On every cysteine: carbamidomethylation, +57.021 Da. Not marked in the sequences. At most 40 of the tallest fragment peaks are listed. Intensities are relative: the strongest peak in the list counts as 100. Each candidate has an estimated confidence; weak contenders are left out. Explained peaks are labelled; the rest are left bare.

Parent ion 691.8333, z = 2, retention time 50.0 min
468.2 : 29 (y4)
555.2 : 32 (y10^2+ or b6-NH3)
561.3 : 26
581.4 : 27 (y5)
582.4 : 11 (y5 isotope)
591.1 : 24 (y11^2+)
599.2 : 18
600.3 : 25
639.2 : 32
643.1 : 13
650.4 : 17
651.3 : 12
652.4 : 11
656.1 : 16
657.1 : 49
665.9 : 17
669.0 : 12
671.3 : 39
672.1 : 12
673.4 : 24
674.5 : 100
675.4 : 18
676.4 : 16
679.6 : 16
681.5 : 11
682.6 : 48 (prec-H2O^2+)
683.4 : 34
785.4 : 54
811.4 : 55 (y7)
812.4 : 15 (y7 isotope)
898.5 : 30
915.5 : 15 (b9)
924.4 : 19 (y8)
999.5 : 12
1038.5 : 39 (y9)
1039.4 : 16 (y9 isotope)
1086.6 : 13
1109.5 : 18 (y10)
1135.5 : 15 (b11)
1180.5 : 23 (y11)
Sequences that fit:
  AMAANLDDLGYTK | very high, 99%
Modified residues: none; Elemental formula: C59H95N15O21S; Error: -2.0 ppm; Explained intensity: 38%; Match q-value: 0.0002

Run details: Digestion protease: trypsin. MS/MS fragmentation: CID. Fragments were measured at unit resolution, so match them within 0.5 m/z.